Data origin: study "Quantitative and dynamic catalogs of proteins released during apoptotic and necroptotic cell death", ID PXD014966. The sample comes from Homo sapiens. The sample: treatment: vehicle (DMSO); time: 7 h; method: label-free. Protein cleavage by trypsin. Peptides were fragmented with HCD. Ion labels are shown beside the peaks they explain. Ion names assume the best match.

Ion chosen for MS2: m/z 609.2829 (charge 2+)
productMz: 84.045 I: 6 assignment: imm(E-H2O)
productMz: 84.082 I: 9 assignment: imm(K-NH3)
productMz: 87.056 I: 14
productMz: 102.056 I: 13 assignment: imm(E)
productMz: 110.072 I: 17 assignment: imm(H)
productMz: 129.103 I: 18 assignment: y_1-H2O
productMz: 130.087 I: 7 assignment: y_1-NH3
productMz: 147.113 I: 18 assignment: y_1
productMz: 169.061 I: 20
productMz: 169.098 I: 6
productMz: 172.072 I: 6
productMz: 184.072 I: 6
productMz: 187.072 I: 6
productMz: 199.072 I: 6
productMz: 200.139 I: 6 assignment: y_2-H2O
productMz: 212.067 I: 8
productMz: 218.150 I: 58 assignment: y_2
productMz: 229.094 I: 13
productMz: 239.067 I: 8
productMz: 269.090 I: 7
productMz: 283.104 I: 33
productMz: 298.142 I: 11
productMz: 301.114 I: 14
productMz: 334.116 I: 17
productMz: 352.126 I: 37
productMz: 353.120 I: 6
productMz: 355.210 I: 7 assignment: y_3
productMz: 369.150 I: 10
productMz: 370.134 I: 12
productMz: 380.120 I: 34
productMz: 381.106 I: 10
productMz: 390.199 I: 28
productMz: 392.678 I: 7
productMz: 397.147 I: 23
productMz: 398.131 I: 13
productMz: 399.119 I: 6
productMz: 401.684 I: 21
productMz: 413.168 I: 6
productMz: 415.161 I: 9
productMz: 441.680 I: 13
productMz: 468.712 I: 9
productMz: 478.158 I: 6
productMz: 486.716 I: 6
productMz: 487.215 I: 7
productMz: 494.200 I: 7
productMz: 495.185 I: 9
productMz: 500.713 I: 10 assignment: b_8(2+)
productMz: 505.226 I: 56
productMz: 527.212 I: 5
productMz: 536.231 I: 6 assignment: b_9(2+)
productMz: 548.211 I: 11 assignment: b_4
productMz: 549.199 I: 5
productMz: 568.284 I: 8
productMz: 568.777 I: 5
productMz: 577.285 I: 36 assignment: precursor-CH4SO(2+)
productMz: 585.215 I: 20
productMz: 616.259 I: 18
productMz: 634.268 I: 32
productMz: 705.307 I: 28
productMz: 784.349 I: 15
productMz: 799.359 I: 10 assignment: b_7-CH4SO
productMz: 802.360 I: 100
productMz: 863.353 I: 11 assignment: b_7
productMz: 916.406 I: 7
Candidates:
#1 RM[Oxidation]DEISDHAK - 90%
Modifications: oxidation on M2
Formula: C48H80N16O19S
Error: +0.5 ppm
Intensity explained: 24%
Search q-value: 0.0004
Protein match: Eukaryotic translation initiation factor 5 (EIF5, P55010)
Location: 215-224
Organism: Homo sapiens
Stretches of unproven order: R1-E4, I5-D7